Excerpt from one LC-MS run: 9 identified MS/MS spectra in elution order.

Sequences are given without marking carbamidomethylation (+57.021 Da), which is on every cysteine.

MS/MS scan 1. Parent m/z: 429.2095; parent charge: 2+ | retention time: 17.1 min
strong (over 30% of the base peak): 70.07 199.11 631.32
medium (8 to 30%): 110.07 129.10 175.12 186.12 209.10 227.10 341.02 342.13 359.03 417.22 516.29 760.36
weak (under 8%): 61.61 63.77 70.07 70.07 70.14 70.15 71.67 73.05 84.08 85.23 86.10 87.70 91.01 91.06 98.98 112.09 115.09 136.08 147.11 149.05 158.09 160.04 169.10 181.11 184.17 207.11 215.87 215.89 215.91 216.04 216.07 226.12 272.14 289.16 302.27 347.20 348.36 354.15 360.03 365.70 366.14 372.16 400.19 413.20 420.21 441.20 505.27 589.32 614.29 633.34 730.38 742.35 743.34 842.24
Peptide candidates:
  PEDVQNR (prob. 99%)
Chemical formula: C34H56N12O14 | Protein's organism: Ectocarpus siliculosus | Measured neutral mass: 856.404 Da | Residues whose order the peaks leave open: none
Peaks accounted for: 70.07 is imm P | 112.09 is imm R-NH3 | 158.09 is y1-NH3 | 175.12 is y1 | 199.11 is a2 | 227.10 is b2 | 272.14 is y2-NH3 | 289.16 is y2 | 342.13 is b3 | 400.19 is y3-NH3 | 413.20 is a4 | 417.22 is y3 | 420.21 is p-H2O 2+ | 441.20 is b4 | 516.29 is y4 | 614.29 is y5-NH3 | 631.32 is y5 | 742.35 is y6-H2O | 743.34 is y6-NH3 | 760.36 is y6

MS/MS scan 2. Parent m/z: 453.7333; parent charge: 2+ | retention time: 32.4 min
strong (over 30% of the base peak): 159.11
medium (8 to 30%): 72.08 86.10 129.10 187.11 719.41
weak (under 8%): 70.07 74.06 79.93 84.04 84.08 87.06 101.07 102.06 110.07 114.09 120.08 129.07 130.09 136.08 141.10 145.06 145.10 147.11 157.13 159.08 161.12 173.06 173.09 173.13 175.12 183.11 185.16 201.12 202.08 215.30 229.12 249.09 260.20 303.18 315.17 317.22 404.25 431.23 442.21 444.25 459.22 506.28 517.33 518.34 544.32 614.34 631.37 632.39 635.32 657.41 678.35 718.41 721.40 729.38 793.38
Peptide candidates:
  LDALM[Oxidation]EAK (prob. 90%)
Chemical formula: C38H67N9O14S | Protein's organism: Ectocarpus siliculosus | Measured neutral mass: 905.452 Da | Residues whose order the peaks leave open: A3-A7
Peaks accounted for: 84.04 is imm E-H2O | 84.08 is imm K-NH3 | 86.10 is imm L/I | 102.06 is imm E | 129.10 is y1-H2O | 130.09 is y1-NH3 | 147.11 is y1 | 201.12 is a2 | 229.12 is b2 | 678.35 is y6 | 729.38 is y7-CH4SO | 793.38 is y7
Likely also present: SVSNISGLK [z=2] - 187.11 is b2 | 260.20 is y2 | 317.22 is y3 | 404.25 is y4 | 517.33 is y5 | 718.41 is y7

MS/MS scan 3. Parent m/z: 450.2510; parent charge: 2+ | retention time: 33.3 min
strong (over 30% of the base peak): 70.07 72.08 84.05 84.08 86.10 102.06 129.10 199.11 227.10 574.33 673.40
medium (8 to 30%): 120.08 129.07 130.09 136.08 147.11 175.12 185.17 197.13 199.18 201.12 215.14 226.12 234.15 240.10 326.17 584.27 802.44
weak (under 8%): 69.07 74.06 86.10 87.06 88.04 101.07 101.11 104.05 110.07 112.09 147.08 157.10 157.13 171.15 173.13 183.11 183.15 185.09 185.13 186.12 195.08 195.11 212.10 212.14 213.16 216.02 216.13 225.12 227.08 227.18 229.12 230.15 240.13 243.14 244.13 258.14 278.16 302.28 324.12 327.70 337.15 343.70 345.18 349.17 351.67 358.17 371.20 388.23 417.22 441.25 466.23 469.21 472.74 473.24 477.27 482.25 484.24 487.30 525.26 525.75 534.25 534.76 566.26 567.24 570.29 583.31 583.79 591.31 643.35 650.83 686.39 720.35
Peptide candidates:
  PEVSVNVR (prob. 99%)
Chemical formula: C38H66N12O13 | Protein's organism: Ectocarpus siliculosus | Measured neutral mass: 898.487 Da | Residues whose order the peaks leave open: N6-V7
Peaks accounted for: 70.07 is imm P | 72.08 is imm V | 84.05 is imm E-H2O | 87.06 is imm N | 102.06 is imm E | 112.09 is imm R-NH3 | 175.12 is y1 | 199.11 is a2 | 227.10 is b2 | 326.17 is b3 | 371.20 is y3-NH3 | 388.23 is y3 | 441.25 is p-H2O 2+ | 487.30 is y4 | 574.33 is y5 | 673.40 is y6 | 802.44 is y7

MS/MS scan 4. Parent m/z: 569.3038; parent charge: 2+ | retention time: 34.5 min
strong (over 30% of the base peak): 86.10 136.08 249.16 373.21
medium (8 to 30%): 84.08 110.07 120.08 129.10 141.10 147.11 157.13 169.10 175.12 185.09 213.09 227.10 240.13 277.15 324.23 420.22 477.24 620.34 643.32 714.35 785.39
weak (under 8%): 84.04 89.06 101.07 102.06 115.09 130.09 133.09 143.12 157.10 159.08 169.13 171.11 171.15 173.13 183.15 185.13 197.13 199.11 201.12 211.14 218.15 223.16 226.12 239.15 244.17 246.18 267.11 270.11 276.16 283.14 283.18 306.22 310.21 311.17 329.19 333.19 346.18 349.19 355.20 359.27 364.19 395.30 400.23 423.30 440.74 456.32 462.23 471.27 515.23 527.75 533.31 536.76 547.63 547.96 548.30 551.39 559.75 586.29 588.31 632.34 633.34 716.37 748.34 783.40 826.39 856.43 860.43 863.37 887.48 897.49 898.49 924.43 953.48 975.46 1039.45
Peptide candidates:
  ALPAAAGDAAPGR (prob. 99%)
Chemical formula: C48H80N16O16 | Protein's organism: Ectocarpus siliculosus | Measured neutral mass: 1136.593 Da | Residues whose order the peaks leave open: A1-L2, P11-G12
Peaks accounted for: 86.10 is imm L/I | 157.13 is a2 | 175.12 is y1 | 185.13 is b2 | 329.19 is y3 | 400.23 is y4 | 471.27 is y5 | 477.24 is y11 2+ | 586.29 is y6 | 643.32 is y7 | 714.35 is y8 | 785.39 is y9 | 856.43 is y10 | 953.48 is y11

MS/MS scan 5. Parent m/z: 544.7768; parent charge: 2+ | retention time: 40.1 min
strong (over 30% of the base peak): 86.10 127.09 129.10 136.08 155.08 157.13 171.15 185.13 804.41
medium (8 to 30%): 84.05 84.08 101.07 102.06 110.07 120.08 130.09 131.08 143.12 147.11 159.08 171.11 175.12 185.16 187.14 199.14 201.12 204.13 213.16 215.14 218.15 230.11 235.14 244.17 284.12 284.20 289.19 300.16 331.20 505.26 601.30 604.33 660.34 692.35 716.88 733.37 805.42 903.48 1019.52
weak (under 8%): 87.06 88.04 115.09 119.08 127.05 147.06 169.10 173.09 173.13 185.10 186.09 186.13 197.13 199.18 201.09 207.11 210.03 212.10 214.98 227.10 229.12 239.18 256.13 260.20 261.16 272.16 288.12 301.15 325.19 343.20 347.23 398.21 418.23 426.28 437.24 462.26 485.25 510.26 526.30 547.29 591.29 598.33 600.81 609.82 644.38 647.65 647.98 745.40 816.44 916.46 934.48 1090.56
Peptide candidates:
  GPELTEDSLK (prob. 99%)
Chemical formula: C46H77N11O19 | Protein's organism: Ectocarpus siliculosus | Measured neutral mass: 1087.539 Da | Residues whose order the peaks leave open: G1-P2, T5-E6
Peaks accounted for: 84.05 is imm E-H2O | 84.08 is imm K-NH3 | 86.10 is imm L/I | 88.04 is imm D | 102.06 is imm E | 127.09 is a2 | 129.10 is y1-H2O | 130.09 is y1-NH3 | 147.11 is y1 | 155.08 is b2 | 256.13 is a3 | 260.20 is y2 | 284.12 is b3 | 347.23 is y3 | 462.26 is y4 | 692.35 is y6 | 916.46 is y8-H2O | 934.48 is y8
Likely also present: AIVAEVSEAAK [z=2] - 185.13 is b2 | 218.15 is y2 | 284.20 is b3 | 289.19 is y3 | 418.23 is y4 | 505.26 is y5 | 604.33 is y6 | 733.37 is y7 | 804.41 is y8 | 903.48 is y9

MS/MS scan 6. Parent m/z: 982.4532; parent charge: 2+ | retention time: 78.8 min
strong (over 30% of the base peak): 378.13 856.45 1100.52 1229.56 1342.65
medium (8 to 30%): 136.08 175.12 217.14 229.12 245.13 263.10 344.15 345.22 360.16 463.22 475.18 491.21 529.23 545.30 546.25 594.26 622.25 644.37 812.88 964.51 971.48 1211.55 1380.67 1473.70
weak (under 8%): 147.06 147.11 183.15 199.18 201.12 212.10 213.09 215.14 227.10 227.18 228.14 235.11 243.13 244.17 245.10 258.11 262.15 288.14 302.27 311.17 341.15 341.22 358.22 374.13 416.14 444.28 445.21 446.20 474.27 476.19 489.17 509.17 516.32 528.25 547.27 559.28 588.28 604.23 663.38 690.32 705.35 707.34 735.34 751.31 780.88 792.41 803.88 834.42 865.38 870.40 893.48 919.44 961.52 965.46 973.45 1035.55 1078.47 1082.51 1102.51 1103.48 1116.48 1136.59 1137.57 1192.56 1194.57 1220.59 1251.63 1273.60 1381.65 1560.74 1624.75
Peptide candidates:
  FDDLMIEEDPDVAEAVR (prob. 99%)
Chemical formula: C84H130N20O32S | Protein's organism: Ectocarpus siliculosus | Measured neutral mass: 1962.892 Da | Residues whose order the peaks leave open: F1-D2, P10-D11, A15-V16
Peaks accounted for: 175.12 is y1 | 201.12 is internal DL-CO | 213.09 is internal DP | 215.14 is internal IE-CO | 217.14 is internal LM-CO | 229.12 is internal DL | 235.11 is a2 | 243.13 is internal IE | 245.13 is internal LM | 263.10 is b2 | 344.15 is internal DDL | 345.22 is y3 | 358.22 is internal LMI | 360.16 is internal DLM | 378.13 is b3 | 463.22 is a4 | 474.27 is y4 | 491.21 is b4 | 545.30 is y5 | 594.26 is a5 | 622.25 is b5 | 644.37 is y6 | 735.34 is b6 | 856.45 is y8 | 971.48 is y9 | 973.45 is p-H2O 2+ | 1082.51 is y10-H2O | 1100.52 is y10 | 1211.55 is y11-H2O | 1229.56 is y11 | 1342.65 is y12 | 1473.70 is y13

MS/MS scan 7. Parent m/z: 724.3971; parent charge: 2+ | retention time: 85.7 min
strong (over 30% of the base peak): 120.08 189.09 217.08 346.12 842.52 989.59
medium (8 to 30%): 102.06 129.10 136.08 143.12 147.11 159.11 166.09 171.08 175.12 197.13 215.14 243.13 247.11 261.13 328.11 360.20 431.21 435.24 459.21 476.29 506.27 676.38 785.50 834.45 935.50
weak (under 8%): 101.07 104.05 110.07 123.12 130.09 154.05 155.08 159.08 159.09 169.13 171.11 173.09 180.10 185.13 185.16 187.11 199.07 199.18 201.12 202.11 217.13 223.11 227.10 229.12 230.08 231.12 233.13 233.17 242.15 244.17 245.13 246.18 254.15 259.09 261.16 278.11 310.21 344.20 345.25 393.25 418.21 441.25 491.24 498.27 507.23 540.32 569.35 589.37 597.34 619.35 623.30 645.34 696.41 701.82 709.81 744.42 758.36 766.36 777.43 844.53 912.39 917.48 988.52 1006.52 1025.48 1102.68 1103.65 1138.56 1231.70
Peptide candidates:
  SEEIFGPVLMVVK (prob. 99%)
Chemical formula: C67H110N14O19S | Protein's organism: Ectocarpus siliculosus | Measured neutral mass: 1446.780 Da | Residues whose order the peaks leave open: S1-E2, P7-V8
Peaks accounted for: 102.06 is imm E | 104.05 is imm M | 120.08 is imm F | 129.10 is y1-H2O | 130.09 is y1-NH3 | 147.11 is y1 | 155.08 is internal GP | 169.13 is internal PV-CO | 189.09 is a2 | 197.13 is internal PV | 199.07 is b2-H2O | 215.14 is internal EI-CO | 217.08 is b2 | 231.12 is internal MV | 233.17 is internal IF-CO | 243.13 is internal EI | 245.13 is internal LM | 246.18 is y2 | 254.15 is internal GPV | 259.09 is internal EE | 261.16 is internal IF | 310.21 is internal PVL | 328.11 is b3-H2O | 344.20 is internal VLM | 345.25 is y3 | 346.12 is b3 | 393.25 is y7 2+ | 431.21 is a4 | 441.25 is internal PVLM | 459.21 is b4 | 476.29 is y4 | 540.32 is internal PVLMV | 589.37 is y5 | 785.50 is y7 | 842.52 is y8 | 989.59 is y9 | 1102.68 is y10 | 1231.70 is y11
Likely also present: VM[Oxidation]LMPEDKPETDLIM[Oxidation]IATGTGIAPYR [z=4] - 175.12 is y1 | 247.11 is b2 | 360.20 is b3 | 435.24 is y3 | 491.24 is b4 | 506.27 is y4 | 619.35 is y5 | 676.38 is y6 | 777.43 is y7 | 834.45 is y8 | 935.50 is y9

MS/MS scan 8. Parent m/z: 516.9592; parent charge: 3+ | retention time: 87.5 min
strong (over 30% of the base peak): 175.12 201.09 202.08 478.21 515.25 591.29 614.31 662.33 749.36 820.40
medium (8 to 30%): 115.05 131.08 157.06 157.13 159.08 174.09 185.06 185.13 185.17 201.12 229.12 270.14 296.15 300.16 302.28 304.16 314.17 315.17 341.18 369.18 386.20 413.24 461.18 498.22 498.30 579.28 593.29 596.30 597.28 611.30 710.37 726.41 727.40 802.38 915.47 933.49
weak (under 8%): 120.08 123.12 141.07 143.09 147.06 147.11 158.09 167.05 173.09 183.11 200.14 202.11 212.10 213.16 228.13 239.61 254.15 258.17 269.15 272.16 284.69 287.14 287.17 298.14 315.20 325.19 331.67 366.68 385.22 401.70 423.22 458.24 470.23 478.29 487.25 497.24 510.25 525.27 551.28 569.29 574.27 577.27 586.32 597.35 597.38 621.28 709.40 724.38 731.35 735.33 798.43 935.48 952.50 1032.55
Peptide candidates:
  RDILVEVLTSFEK (prob. 90%)
Chemical formula: C70H117N17O22 | Protein's organism: Ectocarpus siliculosus | Measured neutral mass: 1547.856 Da | Residues whose order the peaks leave open: R1-I3, F11-E12
Peaks accounted for: 120.08 is imm F | 147.11 is y1 | 385.22 is b3 | 413.24 is b7 2+ | 423.22 is y3 | 498.30 is b4 | 510.25 is y4 | 593.29 is y5-H2O | 597.38 is b5 | 611.30 is y5 | 709.40 is b6-NH3 | 724.38 is y6 | 726.41 is b6 | 935.48 is y8-NH3 | 952.50 is y8

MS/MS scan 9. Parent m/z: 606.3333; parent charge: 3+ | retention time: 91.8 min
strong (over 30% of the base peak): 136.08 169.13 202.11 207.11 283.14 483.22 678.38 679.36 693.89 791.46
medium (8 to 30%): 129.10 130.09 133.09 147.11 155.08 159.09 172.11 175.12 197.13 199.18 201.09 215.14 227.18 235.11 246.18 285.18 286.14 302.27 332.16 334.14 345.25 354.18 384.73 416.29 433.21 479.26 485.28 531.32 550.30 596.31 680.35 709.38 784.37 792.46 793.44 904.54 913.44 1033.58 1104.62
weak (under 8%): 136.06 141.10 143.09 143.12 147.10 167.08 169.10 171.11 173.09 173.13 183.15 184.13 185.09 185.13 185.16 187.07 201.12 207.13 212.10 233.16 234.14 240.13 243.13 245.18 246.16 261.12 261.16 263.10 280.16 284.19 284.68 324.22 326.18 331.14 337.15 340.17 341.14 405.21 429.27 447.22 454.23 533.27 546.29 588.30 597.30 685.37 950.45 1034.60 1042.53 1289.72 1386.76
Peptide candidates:
  AYPVPGQAELIFDAVVK (prob. 99%)
Chemical formula: C86H133N19O24 | Protein's organism: Ectocarpus siliculosus | Measured neutral mass: 1815.978 Da | Residues whose order the peaks leave open: A1-Y2, G6-Q7
Peaks accounted for: 129.10 is y1-H2O | 130.09 is y1-NH3 | 136.08 is imm Y | 143.12 is internal AV-CO | 147.11 is y1 | 155.08 is internal PG | 169.13 is internal PV-CO | 171.11 is internal AV | 173.09 is internal AE-CO | 173.13 is y3 2+ | 187.07 is internal DA | 197.13 is internal PV | 199.18 is internal LI-CO | 201.09 is internal AE | 207.11 is a2 | 215.14 is internal EL-CO | 227.18 is internal LI | 233.16 is internal IF-CO | 235.11 is b2 | 243.13 is internal EL | 246.18 is y2 | 261.12 is internal YP | 261.16 is internal IF | 263.10 is internal FD | 283.14 is internal PGQ | 286.14 is internal DAV | 332.16 is b3 | 334.14 is internal FDA | 345.25 is y3 | 354.18 is internal PGQA | 416.29 is y4 | 433.21 is internal FDAV | 447.22 is internal IFDA | 479.26 is internal PVPGQ | 483.22 is internal PGQAE | 531.32 is y5 | 550.30 is internal PVPGQA | 678.38 is y6 | 685.37 is y13-NH3 2+ | 693.89 is y13 2+ | 791.46 is y7 | 904.54 is y8 | 913.44 is b9 | 1033.58 is y9 | 1104.62 is y10 | 1289.72 is y12 | 1386.76 is y13

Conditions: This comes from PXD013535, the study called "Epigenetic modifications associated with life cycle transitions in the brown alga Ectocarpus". Sample from Ectocarpus siliculosus. Enzyme used for proteolysis: trypsin. Instrument: Q Exactive HF-X; fragmentation: HCD.